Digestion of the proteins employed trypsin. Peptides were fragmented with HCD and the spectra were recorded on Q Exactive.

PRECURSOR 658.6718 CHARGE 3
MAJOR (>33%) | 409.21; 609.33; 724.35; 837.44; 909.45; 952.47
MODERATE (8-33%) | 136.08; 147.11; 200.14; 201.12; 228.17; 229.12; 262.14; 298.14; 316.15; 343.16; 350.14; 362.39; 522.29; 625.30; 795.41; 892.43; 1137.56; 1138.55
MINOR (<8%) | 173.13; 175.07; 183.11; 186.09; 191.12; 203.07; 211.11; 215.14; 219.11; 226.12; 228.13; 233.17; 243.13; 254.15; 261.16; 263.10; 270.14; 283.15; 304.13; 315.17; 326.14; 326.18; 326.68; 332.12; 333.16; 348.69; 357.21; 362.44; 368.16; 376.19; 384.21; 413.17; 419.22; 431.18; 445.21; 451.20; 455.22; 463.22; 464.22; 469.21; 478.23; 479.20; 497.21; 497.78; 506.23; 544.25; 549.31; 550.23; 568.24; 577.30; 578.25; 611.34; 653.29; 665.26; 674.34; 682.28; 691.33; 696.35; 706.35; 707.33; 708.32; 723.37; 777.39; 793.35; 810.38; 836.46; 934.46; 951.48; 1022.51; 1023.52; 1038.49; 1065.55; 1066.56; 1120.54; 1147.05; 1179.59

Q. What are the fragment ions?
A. y1 at 147.11; y2 at 262.14; y3 at 409.21; y4 at 522.29; y5 at 609.33; y7 at 837.44; y7++ at 419.22; y8 at 952.47; y9 at 1065.55; y10 at 1179.59; b2 at 228.17; b3 at 357.21; b5 at 577.30; b7 at 795.41; b8 at 909.45; b8++ at 455.22; b10 at 1137.56; y8-H2O at 934.46; b7-H2O at 777.39; b8-NH3 at 892.43; b10-NH3 at 1120.54; b12-H2O++ at 674.34; a5 at 549.31; int. SL-CO at 173.13; int. N[+0.9840]S-CO at 175.07; int. SL-H2O at 183.11; int. AN at 186.09; int. FA-CO at 191.12; int. NI-CO at 200.14; int. SL at 201.12; int. N[+0.9840]S at 203.07; int. FA at 219.11; int. NI at 228.13; int. ID at 229.12; int. LF-CO at 233.17; int. LF at 261.16; int. FD at 263.10; int. IN[+0.9840]S-H2O at 298.14; int. KEG at 315.17; int. IN[+0.9840]S at 316.15; int. EGY-H2O at 332.12; int. FAN at 333.16; int. NID at 343.16; int. EGY at 350.14; int. GYF at 368.16; int. LFD at 376.19; int. DIN[+0.9840]S at 431.18; int. N[+0.9840]SLF at 463.22; int. KEGY at 478.23; int. EGYF at 497.21; imm. Y at 136.08

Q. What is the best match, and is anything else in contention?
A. VKEGYFANIDIN[+0.9840]SLFDK (high, 99%)

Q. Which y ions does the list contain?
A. y1, y2, y3, y4, y5, y7, y8, y9 and y10.